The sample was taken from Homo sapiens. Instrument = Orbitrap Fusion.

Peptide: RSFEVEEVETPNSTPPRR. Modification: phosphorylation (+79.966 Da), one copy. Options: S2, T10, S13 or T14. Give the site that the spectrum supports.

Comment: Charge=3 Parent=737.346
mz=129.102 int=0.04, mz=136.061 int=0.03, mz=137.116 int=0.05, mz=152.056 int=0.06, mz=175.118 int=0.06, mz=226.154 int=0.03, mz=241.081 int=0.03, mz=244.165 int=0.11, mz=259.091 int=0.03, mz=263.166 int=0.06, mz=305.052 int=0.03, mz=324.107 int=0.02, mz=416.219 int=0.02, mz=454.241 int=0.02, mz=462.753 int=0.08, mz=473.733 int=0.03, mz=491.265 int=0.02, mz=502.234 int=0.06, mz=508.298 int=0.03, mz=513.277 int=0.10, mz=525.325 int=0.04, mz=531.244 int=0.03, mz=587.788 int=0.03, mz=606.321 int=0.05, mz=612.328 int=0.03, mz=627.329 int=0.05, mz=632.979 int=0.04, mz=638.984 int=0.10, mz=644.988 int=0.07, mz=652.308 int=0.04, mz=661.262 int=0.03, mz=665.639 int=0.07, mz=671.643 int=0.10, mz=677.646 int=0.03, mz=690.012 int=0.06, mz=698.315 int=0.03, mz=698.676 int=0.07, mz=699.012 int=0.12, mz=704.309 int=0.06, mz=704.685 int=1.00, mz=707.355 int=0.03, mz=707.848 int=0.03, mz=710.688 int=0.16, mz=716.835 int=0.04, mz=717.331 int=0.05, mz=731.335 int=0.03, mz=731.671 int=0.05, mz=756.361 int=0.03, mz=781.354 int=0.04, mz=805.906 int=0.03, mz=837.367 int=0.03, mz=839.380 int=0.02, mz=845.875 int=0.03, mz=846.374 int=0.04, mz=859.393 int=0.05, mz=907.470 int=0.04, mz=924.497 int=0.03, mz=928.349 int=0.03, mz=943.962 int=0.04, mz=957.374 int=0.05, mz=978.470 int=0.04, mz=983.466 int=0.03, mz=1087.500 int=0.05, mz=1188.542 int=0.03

The modification is located at S2, i.e. RS(+79.97)FEVEEVETPNSTPPRR. It is S2, and not T10, that fits y9++ at 513.277, y11++ at 627.329 and b7+ at 957.374. Agreement with y8++ at 462.753, y9++ at 513.277 and y11++ at 627.329 is found for S2 but not for S13. The evidence from y8++ at 462.753, y9++ at 513.277 and y11++ at 627.329 fits S2 and not T14.

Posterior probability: 0.99
Fragment matches: 175.118 [y1+] | 241.081 [EE-H2O internal] | 259.091 [EE internal] | 263.166 [y4++] | 324.107 [b2+] | 454.241 [y8-NH3++] | 462.753 [y8++] | 502.234 [b4-H3PO4+] | 508.298 [y4-NH3+] | 513.277 [y9++] | 525.325 [y4+] | 627.329 [y11++] | 704.685 [prec-H3PO4+++] | 731.335 [prec-H2O+++] | 731.671 [prec-NH3+++] | 805.906 [y14++] | 859.393 [b7-H3PO4+] | 907.470 [y8-NH3+] | 924.497 [y8+] | 943.962 [y16++] | 957.374 [b7+] | 978.470 [y17-H3PO4++] | 1087.500 [b9-H3PO4+] | 1188.542 [b10-H3PO4+]